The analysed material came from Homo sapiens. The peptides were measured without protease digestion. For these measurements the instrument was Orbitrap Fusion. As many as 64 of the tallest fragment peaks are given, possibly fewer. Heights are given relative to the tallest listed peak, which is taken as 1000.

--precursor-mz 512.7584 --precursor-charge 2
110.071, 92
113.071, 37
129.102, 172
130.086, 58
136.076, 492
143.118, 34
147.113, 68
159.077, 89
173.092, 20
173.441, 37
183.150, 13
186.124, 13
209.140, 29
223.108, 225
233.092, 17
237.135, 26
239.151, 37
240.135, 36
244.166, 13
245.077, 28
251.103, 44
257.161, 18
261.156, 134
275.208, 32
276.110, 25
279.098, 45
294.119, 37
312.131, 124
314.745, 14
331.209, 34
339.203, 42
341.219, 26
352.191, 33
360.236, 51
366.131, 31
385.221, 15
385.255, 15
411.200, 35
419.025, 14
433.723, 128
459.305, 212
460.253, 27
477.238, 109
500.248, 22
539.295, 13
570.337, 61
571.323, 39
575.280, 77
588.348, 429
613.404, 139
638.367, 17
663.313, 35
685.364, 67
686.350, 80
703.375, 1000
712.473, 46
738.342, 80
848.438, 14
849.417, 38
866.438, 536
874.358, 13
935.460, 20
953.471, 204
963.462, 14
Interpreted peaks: 147.113 = y1 | 360.236 = y3 | 459.305 = y4 | 588.348 = y5 | 703.375 = y6 | 352.191 = y6++ | 866.438 = y7 | 433.723 = y7++ | 953.471 = y8 | 477.238 = y8++ | 159.077 = b2 | 129.102 = y1-H2O | 130.086 = y1-NH3 | 186.124 = y2-H2O | 570.337 = y5-H2O | 571.323 = y5-NH3 | 685.364 = y6-H2O | 686.350 = y6-NH3 | 849.417 = y7-NH3 | 935.460 = y8-H2O | 223.108 = SY-CO internal | 233.092 = SY-H2O internal | 245.077 = DE internal | 251.103 = SY internal | 279.098 = YD internal | 366.131 = SYD internal | 385.221 = EVR internal | 500.248 = DEVR internal | 136.076 = immonium Y
Possible identities:
1. ASYDEVRGK [99%]
Modifications: none | Calculated mass: 1023.4985 Da | Share of listed intensity explained: 76% | Backbone bonds with an ion: 7 of 8 | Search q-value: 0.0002 | From protein: DNA-directed RNA polymerase I subunit RPA1 (POLR1A, O95602) | Protein positions: 837-845 | Order not fixed by the main ion series: R7-G8